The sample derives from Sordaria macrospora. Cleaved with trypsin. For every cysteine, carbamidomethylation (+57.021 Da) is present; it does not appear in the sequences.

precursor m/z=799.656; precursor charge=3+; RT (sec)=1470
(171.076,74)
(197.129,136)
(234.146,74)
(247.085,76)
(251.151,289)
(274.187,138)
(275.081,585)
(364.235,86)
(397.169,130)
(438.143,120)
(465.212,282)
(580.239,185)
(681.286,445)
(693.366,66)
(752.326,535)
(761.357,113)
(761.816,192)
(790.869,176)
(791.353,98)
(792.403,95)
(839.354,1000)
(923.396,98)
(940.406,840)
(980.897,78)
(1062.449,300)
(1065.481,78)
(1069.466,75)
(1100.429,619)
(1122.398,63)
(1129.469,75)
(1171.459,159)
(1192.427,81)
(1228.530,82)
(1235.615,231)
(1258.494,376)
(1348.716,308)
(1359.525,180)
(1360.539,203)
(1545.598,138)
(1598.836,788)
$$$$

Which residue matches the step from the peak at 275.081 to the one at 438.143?
It works out to 163.062, which fits tyrosine (Y) (residue mass 163.063).

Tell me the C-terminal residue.
Lysine (K).

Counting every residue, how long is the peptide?
The peptide has 21 residues.

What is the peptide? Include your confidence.
NCYDGNKWTSACTSATDCASK [very high]

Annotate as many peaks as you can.
mz,ion
234.146,y2
247.085,a2
275.081,b2
438.143,b3
465.212,y4
580.239,y5
681.286,y6
752.326,y7
839.354,y8
940.406,y9
1100.429,y10
1171.459,y11
1258.494,y12

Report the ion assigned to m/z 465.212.
m/z 465.212 is identified as y4, representing the last 4 residues (CASK), charge 1+.

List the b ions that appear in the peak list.
b2 and b3.

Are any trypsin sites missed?
Uncut after K7; total 1.

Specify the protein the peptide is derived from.
Glucanase (SMACR_09483, A0A8S8ZAB7), residues 68 to 88.